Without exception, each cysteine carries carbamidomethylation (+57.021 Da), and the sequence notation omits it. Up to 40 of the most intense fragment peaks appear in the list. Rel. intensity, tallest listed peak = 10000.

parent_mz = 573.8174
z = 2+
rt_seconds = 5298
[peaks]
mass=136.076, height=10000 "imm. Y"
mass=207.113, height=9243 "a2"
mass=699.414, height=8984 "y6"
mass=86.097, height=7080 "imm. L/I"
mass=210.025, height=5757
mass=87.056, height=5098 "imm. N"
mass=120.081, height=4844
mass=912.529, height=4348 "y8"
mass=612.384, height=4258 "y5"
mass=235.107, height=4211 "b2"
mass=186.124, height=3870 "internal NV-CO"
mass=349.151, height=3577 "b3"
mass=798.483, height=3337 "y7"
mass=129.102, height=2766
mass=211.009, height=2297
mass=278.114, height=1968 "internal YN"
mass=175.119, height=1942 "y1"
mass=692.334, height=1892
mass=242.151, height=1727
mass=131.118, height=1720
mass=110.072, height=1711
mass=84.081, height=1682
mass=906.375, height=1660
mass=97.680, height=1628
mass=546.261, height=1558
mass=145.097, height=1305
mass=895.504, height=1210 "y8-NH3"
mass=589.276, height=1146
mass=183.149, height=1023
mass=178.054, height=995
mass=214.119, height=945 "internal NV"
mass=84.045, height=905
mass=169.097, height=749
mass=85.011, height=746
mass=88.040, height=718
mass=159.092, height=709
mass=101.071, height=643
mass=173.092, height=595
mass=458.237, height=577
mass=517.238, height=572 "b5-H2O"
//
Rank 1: AYNVSPNLLR, probability 50%; or AYNVSPNILR, probability 50%
Leucine and isoleucine cannot be told apart here.
Neutral mass: 1145.620 Da

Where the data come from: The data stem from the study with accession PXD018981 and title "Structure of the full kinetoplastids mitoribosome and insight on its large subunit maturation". The study's record names Leishmania tarentolae and Trypanosoma cruzi cruzi. Proteolysis was carried out with trypsin. The mass spectrometer used for acquisition was Q Exactive.